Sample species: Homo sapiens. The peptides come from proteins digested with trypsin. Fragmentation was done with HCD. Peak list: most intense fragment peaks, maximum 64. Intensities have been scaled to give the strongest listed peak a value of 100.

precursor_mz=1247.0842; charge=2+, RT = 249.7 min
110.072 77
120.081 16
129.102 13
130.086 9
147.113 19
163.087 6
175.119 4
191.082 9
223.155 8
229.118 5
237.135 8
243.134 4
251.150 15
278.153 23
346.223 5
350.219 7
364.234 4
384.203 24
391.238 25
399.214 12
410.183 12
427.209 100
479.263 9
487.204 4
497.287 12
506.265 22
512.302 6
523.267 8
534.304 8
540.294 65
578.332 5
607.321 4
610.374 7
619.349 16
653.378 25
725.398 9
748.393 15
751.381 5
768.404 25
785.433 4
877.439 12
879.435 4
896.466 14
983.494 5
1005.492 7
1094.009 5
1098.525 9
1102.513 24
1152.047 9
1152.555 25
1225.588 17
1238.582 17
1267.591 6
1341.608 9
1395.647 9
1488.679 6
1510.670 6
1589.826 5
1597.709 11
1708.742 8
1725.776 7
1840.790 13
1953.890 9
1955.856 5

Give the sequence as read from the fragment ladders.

Neutral mass 2492.154 Da (precursor m/z 1247.0842, 2+).

y ions read from the C-terminal end; the starting point is water plus a proton (19.018):
y1 147.113: +128.095 = K
y2 278.153: +131.040 = M
y3 391.238: +113.085 = L/I
y4 506.265: +115.027 = D
y5 619.349: +113.084 = L/I
y6 748.393: +129.044 = E
y7 877.439: +129.046 = E
y8 1005.492: +128.053 = Q
y9 1152.555: +147.063 = F
y10 1267.591: +115.036 = D
y11 1395.647: +128.056 = Q
y12 1510.670: +115.023 = D
y13 1597.709: +87.039 = S
y14 1725.776: +128.067 = Q
y15 1840.790: +115.014 = D
y16 1953.890: +113.100 = L/I
Remaining mass between the last y ion and MH+: 539.27 = a stretch that the mass alone does not identify

Reading the b ions from the N-terminus, with a proton (1.007) as the start:
b1 191.082: +190.075 = F with the terminal +43.01
b3 427.209: +236.127 = tentatively H + V, order unknown
b4 540.294: +113.085 = L/I
b5 653.378: +113.084 = L/I
b6 768.404: +115.026 = D
b7 896.466: +128.062 = Q
b8 983.494: +87.028 = S
b9 1098.525: +115.031 = D
b11 1341.608: +243.083 = tentatively D + Q, or E + N, or G + W, order unknown
b12 1488.679: +147.071 = F

Sequence with mass gaps: [Carbamyl]-F(236.127 Da)LLDQSDQDFQEELDLMK. L = Leu or Ile.

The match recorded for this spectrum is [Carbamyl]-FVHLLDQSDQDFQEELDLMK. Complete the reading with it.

236.127: VH, 236.127 by calculation
Peptide mass: 2492.153 Da (calculated).

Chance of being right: 0.99
Peaks accounted for: [(110.07, "Imm-H"), (120.08, "Imm-F"), (129.10, "y1-H2O"), (130.09, "y1-NH3"), (147.11, "y1"), (163.09, "a1"), (191.08, "b1"), (223.16, "int HL-CO"), (229.12, "int LD"), (237.14, "int VH"), (243.13, "int EL"), (251.15, "int HL"), (278.15, "y2"), (350.22, "int VHL"), (364.23, "int HLL"), (391.24, "y3"), (399.21, "a3"), (427.21, "b3"), (479.26, "int HLLD"), (487.20, "int EELD"), (506.27, "y4"), (512.30, "a4"), (540.29, "b4"), (619.35, "y5"), (653.38, "b5"), (748.39, "y6"), (768.40, "b6"), (877.44, "y7"), (879.44, "b7-NH3"), (896.47, "b7"), (983.49, "b8"), (1005.49, "y8"), (1094.01, "y18-NH3^2"), (1098.53, "b9"), (1102.51, "y18^2"), (1152.05, "y19^2"), (1152.56, "y9"), (1238.58, "precursor-NH3^2"), (1267.59, "y10"), (1341.61, "b11"), (1395.65, "y11"), (1488.68, "b12"), (1510.67, "y12"), (1597.71, "y13"), (1708.74, "y14-NH3"), (1725.78, "y14"), (1840.79, "y15"), (1953.89, "y16")]